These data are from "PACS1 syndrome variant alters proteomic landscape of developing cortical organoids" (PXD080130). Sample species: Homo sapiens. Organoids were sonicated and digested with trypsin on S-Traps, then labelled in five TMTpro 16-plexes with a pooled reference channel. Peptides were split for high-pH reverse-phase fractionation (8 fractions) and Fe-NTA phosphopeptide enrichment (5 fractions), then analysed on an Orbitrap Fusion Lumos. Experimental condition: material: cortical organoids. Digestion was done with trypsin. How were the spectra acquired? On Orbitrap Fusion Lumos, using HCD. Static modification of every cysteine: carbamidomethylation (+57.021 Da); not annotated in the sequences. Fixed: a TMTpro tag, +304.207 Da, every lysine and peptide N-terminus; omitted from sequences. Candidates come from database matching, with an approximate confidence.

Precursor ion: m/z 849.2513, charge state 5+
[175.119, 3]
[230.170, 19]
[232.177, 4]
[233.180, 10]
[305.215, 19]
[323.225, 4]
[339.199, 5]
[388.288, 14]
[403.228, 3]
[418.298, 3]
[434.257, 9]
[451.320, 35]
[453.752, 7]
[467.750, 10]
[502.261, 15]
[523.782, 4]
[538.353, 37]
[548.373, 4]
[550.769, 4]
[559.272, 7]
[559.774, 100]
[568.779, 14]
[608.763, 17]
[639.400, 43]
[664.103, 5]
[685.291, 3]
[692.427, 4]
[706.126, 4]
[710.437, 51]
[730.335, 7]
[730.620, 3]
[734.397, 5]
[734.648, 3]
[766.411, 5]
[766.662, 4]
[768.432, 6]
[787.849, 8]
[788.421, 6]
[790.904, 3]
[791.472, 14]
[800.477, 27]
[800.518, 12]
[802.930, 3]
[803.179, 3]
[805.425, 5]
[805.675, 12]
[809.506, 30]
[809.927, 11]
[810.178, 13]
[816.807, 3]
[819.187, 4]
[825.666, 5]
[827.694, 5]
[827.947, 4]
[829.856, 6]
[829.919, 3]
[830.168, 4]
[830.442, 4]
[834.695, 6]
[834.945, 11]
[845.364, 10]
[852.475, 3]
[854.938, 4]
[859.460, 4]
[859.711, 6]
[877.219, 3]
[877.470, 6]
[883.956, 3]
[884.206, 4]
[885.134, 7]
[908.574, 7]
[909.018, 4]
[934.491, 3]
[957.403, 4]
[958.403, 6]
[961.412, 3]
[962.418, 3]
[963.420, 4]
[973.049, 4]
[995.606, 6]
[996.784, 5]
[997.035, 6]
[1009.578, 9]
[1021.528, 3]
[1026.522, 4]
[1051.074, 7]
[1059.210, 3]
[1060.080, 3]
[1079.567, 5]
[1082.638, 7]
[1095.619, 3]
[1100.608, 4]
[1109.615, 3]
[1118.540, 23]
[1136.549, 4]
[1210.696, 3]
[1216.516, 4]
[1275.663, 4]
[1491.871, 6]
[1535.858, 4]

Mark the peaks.
m/z 451.320: y1
m/z 538.353: y2
m/z 639.400: y3
m/z 710.437: y4
m/z 809.506: y5
m/z 908.574: y6
m/z 995.606: y7
m/z 1082.638: y8
m/z 1210.696: y9
m/z 1491.871: y12
m/z 819.187: y15+++
m/z 1009.578: y20+++
m/z 434.257: b1
m/z 339.199: b3++
m/z 403.228: b4++
m/z 934.491: b5
m/z 467.750: b5++
m/z 1216.516: b7
m/z 608.763: b7++
m/z 692.427: y4-H2O
m/z 788.421: b4-NH3
m/z 502.261: b6-H3PO4++
m/z 1118.540: b7-H3PO4
m/z 559.774: b7-H3PO4++
m/z 730.335: b10-H3PO4++
m/z 787.849: b11-H3PO4++
m/z 845.364: b12-H3PO4++
m/z 305.215: cleaved tag

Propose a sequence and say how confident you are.
ESRQES[+79.9663]DPEDDDVKKPALQSSVVATSK (confidence 99%)

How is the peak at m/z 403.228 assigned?
The ion b4++ gives the peak at m/z 403.228; it corresponds to the first 4 residues (ESRQ), charge 2+.